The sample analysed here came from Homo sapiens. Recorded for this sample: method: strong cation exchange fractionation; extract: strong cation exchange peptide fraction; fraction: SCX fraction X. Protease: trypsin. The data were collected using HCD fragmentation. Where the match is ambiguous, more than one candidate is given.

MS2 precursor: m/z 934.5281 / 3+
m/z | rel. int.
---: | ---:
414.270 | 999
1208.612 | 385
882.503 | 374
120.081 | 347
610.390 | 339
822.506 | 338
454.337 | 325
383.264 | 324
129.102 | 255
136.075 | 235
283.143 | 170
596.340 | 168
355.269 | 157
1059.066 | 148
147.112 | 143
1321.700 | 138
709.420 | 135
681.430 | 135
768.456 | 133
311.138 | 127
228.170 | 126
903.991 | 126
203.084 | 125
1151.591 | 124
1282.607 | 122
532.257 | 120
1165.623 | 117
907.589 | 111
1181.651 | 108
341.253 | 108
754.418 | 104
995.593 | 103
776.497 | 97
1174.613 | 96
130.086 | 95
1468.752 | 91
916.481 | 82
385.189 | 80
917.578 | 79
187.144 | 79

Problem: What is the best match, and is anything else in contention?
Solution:
- VKIIPPQPMEGLGFLDALNSAPVPGIK (confidence 99%)

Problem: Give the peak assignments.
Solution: Imm-F 120.08, y_1-18 129.10, y_1-17 130.09, y_1 147.11, b_2 228.17, b_3 341.25, internal KII 355.27, y_4 414.27, b_4 454.34, y_6 610.39, y_7 681.43, b_14^2 754.42, y_8 768.46, b_7 776.50, y_9 882.50, b_17^2 903.99, y_10 995.59, y_23^2 1174.61, y_12 1181.65

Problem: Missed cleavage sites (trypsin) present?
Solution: Missed after K2; count 1.

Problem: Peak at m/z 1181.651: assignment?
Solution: What appears at m/z 1181.651 is y_12, namely the last 12 residues (DALNSAPVPGIK), charge 1+.